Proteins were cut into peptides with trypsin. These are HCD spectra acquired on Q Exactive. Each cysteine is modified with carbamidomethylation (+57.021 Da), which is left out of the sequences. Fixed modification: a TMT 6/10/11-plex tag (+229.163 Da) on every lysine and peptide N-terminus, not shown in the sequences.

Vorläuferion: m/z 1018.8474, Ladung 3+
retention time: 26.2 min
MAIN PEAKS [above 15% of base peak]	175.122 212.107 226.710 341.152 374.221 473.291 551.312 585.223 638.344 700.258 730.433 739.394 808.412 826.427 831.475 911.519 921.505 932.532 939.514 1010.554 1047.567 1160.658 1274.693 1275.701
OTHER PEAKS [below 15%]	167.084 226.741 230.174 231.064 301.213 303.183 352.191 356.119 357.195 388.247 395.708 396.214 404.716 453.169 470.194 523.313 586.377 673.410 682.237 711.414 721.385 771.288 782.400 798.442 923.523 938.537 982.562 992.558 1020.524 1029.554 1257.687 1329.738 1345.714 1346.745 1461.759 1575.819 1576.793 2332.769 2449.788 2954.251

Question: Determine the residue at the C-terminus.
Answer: It is arginine (R).

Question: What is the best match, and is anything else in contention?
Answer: ASYSTSIAPNEEDDANLDTTGSLVAQR
Certainty: high, 99%

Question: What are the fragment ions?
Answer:
mz,ion
175.122,y1
212.107,internal PN
230.174,intact tag
231.064,internal DD
301.213,b1
303.183,y2
341.152,internal PNE
357.195,y3-NH3
374.221,y3
388.247,b2
470.194,internal PNEE
473.291,y4
523.313,a3
551.312,b3
585.223,internal PNEED
586.377,y5
638.344,b4
673.410,y6
700.258,internal PNEEDD
721.385,b5-H2O
730.433,y7
739.394,b5
798.442,a6
808.412,b6-H2O
826.427,b6
831.475,y8
911.519,a7
921.505,b7-H2O
932.532,y9
939.514,b7
982.562,a8
1010.554,b8
1029.554,y10-H2O
1047.567,y10
1274.693,y12
1275.701,y12 M+1

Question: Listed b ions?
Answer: b1, b2, b3, b4, b5, b6, b7 and b8.

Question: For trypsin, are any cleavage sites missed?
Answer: Zero missed sites.